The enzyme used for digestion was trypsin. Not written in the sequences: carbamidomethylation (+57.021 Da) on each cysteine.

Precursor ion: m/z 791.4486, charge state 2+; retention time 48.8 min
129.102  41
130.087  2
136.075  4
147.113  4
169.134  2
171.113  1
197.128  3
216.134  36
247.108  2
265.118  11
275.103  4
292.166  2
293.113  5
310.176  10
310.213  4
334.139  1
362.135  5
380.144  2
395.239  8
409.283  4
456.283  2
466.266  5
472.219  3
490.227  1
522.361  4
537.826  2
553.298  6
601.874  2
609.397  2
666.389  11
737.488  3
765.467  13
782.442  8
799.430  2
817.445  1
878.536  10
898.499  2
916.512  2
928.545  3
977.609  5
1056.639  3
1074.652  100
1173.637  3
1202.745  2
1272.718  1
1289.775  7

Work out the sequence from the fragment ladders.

Precursor (2+) at m/z 791.4486: neutral mass 1580.883 Da.

The y series goes from the C-terminus, and its starting value is water plus a proton (19.018):
y1 147.113: +128.095 = K
y2 310.176: +163.063 = Y
y? 466.266: +156.090 = tentatively R, or G + V, order unknown
y? 553.298: +87.032 = S
y? 666.389: +113.091 = L/I
y? 878.536: +212.147 = tentatively L/I + V, order unknown
y? 977.609: +99.073 = V
y? 1074.652: +97.043 = P
y? 1202.745: +128.093 = K
y? 1289.775: +87.030 = S
The whole peptide (MH+) lies 292.11 above the last y ion, matching tentatively E + Y, order unknown

b ladder (N-terminus first), start = proton (1.007):
b2 293.113: +292.106 = tentatively E + Y, order unknown
b3 380.144: +87.031 = S
b? 817.445: +437.301 = unidentified residues
b? 916.512: +99.067 = V
b? 1173.637: +257.125 = tentatively A + W, or E + K, order unknown
b? 1272.718: +99.081 = V
Step from the last b ion to MH+ less water: 291.16 = tentatively K + Y, order unknown

Across the two ladders, b 817.445 to the complement of y 878.536: 113.08 = L/I
Across the two ladders, b 1173.637 to the complement of y 466.266: 57.01 = G

Partial sequence: [292.106]SKPVLVLSGVYK. I and L are not distinguished.

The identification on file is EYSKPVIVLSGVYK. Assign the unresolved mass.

EY accounts for the 292.106 gap (calc. 292.106).
Peptide mass: 1580.881 Da (calculated).

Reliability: 99%
Ions assigned:
mz,ion
129.102,y1-H2O
130.087,y1-NH3
136.075,Y immonium
147.113,y1
169.134,internal PV-CO
197.128,internal PV
216.134,internal SK
265.118,a2
275.103,b2-H2O
292.166,y2-H2O
293.113,b2
310.176,y2
310.213,internal PVI
362.135,b3-H2O
380.144,b3
409.283,internal PVIV
466.266,y4
490.227,b4-H2O
522.361,internal PVIVL
537.826,y10^2+
553.298,y5
601.874,y11^2+
609.397,internal PVIVLS
666.389,y6
782.442,precursor-H2O^2+
799.430,b7-H2O
817.445,b7
878.536,y8
898.499,b8-H2O
916.512,b8
977.609,y9
1056.639,y10-H2O
1074.652,y10
1173.637,b11
1202.745,y11
1272.718,b12
1289.775,y12